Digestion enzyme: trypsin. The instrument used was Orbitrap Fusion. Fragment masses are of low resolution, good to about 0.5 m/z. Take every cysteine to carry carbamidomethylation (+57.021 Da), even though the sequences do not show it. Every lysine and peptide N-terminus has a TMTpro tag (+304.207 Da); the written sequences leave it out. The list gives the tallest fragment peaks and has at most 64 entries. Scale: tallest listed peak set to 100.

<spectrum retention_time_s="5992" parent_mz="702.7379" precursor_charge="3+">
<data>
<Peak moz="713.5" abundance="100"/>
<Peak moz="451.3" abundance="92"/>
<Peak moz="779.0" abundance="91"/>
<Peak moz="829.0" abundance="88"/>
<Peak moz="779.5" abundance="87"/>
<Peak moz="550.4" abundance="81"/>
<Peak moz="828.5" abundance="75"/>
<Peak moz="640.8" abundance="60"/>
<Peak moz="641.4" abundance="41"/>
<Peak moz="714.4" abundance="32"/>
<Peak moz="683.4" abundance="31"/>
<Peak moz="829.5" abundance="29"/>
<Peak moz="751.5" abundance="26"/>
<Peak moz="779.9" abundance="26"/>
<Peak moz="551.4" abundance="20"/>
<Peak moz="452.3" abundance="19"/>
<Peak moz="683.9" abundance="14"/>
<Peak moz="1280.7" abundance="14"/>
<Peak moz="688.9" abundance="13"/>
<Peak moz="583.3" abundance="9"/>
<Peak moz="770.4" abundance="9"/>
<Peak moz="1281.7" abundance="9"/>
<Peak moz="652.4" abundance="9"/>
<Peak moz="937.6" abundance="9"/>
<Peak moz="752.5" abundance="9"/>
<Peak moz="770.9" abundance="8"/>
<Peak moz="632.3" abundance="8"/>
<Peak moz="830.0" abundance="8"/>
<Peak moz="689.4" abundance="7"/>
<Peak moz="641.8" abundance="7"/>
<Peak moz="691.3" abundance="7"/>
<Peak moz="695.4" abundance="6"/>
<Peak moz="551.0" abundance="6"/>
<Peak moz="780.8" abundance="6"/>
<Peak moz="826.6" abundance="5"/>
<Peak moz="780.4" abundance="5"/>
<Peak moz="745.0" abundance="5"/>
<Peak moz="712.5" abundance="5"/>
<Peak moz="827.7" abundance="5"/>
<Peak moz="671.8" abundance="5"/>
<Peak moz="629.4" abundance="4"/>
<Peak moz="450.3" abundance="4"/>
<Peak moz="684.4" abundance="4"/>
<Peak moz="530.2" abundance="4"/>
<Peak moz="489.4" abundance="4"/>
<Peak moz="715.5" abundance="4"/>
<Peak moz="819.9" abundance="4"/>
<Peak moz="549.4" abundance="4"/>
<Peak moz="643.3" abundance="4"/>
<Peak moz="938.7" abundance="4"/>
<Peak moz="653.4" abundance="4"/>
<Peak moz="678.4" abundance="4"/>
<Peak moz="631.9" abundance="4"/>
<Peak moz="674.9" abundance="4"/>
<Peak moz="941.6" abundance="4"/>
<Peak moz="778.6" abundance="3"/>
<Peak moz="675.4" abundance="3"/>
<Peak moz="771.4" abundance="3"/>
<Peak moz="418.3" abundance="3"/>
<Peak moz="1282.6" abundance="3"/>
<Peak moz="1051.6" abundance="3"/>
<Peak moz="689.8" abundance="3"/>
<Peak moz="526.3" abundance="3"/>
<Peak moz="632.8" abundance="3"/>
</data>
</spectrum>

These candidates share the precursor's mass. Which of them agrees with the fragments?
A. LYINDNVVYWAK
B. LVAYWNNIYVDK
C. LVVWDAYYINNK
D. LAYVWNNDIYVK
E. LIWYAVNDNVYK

D, sequence LAYVWNNDIYVK.

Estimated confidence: probable
Peak assignments: y(3) at 713.5, y(1) at 451.3, b(10)^2+ at 779.0, y(2) at 550.4, b(11)^2+ at 828.5, b(8)^2+ at 640.8, y(3) M+1 at 714.4, b(4) at 751.5, y(1) M+1 at 452.3, b(8) at 1280.7, b(7)^2+ at 583.3, b(8) M+1 at 1281.7, b(3) at 652.4, b(5) at 937.6, b(4) M+1 at 752.5, y(4) at 826.6, b(2) at 489.4, b(5) M+1 at 938.7, b(3) M+1 at 653.4, y(8)^2+ at 678.4, y(5) at 941.6, b(1) at 418.3, b(6) at 1051.6, b(6)^2+ at 526.3